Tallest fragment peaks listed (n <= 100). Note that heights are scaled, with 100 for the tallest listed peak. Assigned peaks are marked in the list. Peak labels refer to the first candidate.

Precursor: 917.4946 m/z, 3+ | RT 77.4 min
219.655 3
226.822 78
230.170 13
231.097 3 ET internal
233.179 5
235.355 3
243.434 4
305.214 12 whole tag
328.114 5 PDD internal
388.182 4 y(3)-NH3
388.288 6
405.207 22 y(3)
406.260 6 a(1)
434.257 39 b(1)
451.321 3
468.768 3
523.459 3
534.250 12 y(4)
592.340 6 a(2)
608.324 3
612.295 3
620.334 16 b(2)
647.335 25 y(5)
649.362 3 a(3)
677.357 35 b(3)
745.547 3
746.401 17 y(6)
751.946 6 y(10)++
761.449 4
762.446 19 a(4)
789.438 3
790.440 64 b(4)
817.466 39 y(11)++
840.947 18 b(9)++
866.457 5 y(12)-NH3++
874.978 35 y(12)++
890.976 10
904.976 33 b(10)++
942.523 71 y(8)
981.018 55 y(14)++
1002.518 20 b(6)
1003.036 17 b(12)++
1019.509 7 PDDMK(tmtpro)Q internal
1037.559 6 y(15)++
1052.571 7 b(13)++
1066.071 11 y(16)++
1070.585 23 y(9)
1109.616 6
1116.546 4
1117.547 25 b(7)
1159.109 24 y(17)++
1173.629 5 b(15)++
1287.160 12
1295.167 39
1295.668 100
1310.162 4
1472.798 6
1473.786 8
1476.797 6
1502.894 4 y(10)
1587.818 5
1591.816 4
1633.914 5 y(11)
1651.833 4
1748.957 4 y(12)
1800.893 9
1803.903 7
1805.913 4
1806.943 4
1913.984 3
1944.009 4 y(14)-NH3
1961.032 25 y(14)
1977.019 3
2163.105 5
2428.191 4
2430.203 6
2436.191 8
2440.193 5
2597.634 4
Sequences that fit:
- (tmtpro)-EWGLPDDMK(tmtpro)QPVVIETER (99%)
Theoretical neutral mass: 2749.4606 Da
Mass error: +0.5 ppm
Share of listed intensity explained: 64%
Backbone bonds with an ion: 13 of 17
Source protein: Probable periplasmic serine endoprotease DegP-like (algY, Q6MJH7)
Protein positions: 403-420
Protein's organism: Bdellovibrio bacteriovorus
Precursor neutral mass: 2749.462 Da
Order not fixed by the main ion series: P5-D6, P11-V12, T16-R18

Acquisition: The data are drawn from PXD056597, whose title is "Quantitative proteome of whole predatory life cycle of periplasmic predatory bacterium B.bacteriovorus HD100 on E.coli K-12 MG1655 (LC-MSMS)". Species sampled: Bdellovibrio bacteriovorus HD100. The peptides result from digestion with trypsin. Tandem mass spectra were obtained on Orbitrap Fusion Lumos.